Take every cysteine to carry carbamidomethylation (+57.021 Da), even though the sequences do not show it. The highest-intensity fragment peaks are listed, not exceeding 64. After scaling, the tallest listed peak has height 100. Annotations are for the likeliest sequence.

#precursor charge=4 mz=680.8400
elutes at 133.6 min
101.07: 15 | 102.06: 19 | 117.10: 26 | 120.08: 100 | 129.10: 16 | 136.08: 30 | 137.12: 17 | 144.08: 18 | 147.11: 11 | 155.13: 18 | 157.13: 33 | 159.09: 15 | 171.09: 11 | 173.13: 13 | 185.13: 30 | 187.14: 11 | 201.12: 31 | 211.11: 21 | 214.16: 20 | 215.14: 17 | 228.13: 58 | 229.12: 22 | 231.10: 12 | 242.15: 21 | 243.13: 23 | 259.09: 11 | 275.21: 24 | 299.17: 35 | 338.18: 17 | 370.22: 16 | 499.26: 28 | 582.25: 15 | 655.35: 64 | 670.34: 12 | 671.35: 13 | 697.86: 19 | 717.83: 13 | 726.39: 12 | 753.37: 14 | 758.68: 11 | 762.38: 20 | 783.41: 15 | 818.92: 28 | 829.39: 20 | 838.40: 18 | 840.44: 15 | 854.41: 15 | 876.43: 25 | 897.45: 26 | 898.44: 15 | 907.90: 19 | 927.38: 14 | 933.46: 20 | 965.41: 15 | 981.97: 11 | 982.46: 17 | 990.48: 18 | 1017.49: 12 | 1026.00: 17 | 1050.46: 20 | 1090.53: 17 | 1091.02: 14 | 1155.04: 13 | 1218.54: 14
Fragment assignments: 101.07 is imm Q; 102.06 is imm E; 136.08 is imm Y; 159.09 is imm W; 211.11 is b2-NH3; 228.13 is b2; 299.17 is b3; 670.34 is b6; 697.86 is y11++; 753.37 is y12-H2O++; 762.38 is y12++; 818.92 is y13++; 838.40 is b8-NH3; 876.43 is y14++; 933.46 is y15++; 981.97 is y16-NH3++; 982.46 is y16-NH3++ isotope; 990.48 is y16++; 1017.49 is y17-NH3++; 1026.00 is y17++; 1155.04 is y19++
Best match: VQALEEANNDLENKIQDWYDKKG
Assignment confidence: 0.90
Lower-ranked matches: none in contention
Precursor error: +8.1 ppm; Matched intensity: 33%; Protein: Keratin, type I cytoskeletal 9 (KRT9, P35527); Measured neutral mass: 2719.331 Da; Stretches of unproven order: V1-Q2, N13-G23

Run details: The sample originates from Homo sapiens. The technique used to fragment the peptides was HCD.